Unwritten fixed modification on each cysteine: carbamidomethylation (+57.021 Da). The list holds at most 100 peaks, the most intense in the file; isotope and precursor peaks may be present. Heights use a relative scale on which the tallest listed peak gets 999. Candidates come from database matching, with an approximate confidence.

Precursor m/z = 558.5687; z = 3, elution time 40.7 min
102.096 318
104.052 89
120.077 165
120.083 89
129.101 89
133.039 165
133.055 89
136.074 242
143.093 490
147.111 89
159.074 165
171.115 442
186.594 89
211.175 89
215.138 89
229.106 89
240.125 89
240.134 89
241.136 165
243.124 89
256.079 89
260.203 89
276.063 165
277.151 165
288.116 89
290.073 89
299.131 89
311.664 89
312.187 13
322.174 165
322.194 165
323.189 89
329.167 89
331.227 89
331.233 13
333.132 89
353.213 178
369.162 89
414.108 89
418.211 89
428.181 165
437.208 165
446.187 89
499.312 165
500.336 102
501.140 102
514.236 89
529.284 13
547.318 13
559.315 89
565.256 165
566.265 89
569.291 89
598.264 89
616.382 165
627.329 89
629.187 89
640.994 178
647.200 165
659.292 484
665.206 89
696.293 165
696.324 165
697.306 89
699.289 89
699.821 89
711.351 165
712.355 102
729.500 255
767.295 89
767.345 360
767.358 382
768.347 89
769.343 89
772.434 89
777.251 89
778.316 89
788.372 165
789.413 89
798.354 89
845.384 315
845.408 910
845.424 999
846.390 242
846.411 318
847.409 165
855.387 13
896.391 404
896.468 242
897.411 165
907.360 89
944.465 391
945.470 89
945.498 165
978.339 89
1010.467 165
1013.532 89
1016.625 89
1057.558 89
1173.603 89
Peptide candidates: {"DCSSSQLEAMQDFR": "almost certain"}
Modifications: only the fixed ones
Chemical formula: C66H104N20O27S2
Theoretical neutral mass: 1672.6821 Da
Matched intensity: 17%
Bonds covered: 9 of 13
Observed mass: 1672.684 Da
Order not fixed by the main ion series: D1-C2, F13-R14
Ions assigned:
- 322.194: y2
- 437.208: y3
- 565.256: y4
- 696.324: y5
- 767.345: y6
- 896.391: y7
- 569.291: y9++
- 699.821: y12++
- 276.063: b2
- 665.206: b6
- 778.316: b7
- 907.360: b8
- 647.200: b6-H2O
- 104.052: imm M
- 120.083: imm F
- 566.265: y4 M+1
- 768.347: y6 M+1
- 769.343: y6 M+2

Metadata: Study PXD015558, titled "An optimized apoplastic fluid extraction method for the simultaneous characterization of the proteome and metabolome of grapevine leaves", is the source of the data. The origin of the sample is Vitis vinifera. Peptides were produced with trypsin as the protease. Spectra from TripleTOF 6600.